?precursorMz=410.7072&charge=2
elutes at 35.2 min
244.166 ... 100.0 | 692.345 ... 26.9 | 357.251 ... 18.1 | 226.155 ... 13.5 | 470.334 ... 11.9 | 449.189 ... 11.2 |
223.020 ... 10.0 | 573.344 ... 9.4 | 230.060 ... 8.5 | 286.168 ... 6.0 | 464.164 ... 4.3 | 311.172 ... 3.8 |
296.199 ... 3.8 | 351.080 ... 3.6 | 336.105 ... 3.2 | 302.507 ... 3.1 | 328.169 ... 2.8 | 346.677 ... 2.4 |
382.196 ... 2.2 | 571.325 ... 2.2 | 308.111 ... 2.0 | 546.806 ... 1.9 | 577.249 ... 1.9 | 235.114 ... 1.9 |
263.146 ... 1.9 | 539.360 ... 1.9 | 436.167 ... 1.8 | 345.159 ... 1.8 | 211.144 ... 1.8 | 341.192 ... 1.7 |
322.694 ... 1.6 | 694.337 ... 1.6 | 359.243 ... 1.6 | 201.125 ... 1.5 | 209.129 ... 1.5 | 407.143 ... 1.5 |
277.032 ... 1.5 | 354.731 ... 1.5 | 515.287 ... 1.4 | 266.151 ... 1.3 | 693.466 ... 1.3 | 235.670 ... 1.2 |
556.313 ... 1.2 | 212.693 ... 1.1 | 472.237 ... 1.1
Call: GAC(+119.00)LLPK, 0.90
PTMs: cysteinylation on C3
Elemental formula: C34H61N9O10S2
Theoretical neutral mass: 819.3983 Da
Precursor error: +1.9 ppm
Cleavages seen: 5 of 6
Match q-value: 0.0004
From protein: Albumin (ALB, P02769)
Organism: Bos taurus
Observed mass: 819.400 Da
Residues whose order the peaks leave open: P6-K7
Identified fragments: 244.17 = y2 | 692.35 = y5 | 357.25 = y3 | 226.16 = y2-H2O | 470.33 = y4 | 449.19 = internal C(+119.00)LL | 464.16 = b4 | 351.08 = b3 | 336.11 = internal C(+119.00)L | 346.68 = y5++ | 382.20 = y6++ | 308.11 = internal C(+119.00)L-CO | 577.25 = b5 | 436.17 = a4 | 211.14 = internal LP | 407.14 = internal AC(+119.00)L | 235.67 = y4++

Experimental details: Sample species: Homo sapiens. Conditions of this sample: method: label-free LC-MS/MS, Q Exactive HF-X. Proteins were cut into peptides with trypsin. Method used for fragmentation: HCD.